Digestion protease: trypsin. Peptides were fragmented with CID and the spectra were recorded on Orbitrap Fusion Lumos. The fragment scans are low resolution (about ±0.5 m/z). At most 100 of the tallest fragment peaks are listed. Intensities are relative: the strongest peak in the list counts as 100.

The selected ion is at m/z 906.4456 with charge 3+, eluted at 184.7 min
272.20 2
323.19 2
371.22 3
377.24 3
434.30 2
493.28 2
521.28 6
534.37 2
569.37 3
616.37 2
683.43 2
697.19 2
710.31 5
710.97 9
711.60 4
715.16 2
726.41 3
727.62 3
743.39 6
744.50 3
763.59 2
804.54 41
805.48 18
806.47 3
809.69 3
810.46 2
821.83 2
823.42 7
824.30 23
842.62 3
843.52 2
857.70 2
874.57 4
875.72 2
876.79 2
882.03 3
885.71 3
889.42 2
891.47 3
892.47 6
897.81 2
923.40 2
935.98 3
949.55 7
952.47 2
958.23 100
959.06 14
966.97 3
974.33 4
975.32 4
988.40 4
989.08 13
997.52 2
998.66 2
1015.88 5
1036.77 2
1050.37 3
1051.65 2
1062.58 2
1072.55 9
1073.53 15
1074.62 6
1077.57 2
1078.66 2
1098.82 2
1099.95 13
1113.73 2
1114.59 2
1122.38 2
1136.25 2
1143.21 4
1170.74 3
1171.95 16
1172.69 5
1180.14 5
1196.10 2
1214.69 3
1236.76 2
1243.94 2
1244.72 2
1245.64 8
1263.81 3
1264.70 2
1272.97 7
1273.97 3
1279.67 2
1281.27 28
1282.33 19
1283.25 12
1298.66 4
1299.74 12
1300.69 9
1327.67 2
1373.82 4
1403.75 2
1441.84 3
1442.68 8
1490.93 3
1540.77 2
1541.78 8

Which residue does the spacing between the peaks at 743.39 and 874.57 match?
gap=131.18; residue=methionine (M); residue mass=131.04

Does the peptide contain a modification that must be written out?
Yes, report a TMT 6/10/11-plex tag on the N-terminus.

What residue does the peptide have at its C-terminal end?
Arginine, R.

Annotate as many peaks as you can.
y6 (743.39) | y7 (874.57) | y9 (1072.55) | y11 (1298.66) | b1 (377.24) | b2 (434.30) | b3 (521.28) | b6 (804.54) | b7 (891.47) | b8 (1077.57) | b12(2+) (823.42) | y6-NH3 (726.41) | b9-H2O (1245.64) | a3 (493.28) | y6+i (744.50) | b6+i (805.48) | y7+i (875.72)

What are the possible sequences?
1. (+229.16)-FGSPADSWWRPEPTMPPTSWR (very high, 99%)

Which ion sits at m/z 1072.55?
The ion at m/z 1072.55 is y9, corresponding to the last 9 residues (PTMPPTSWR), charge 1+.

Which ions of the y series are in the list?
y6, y7, y9 and y11.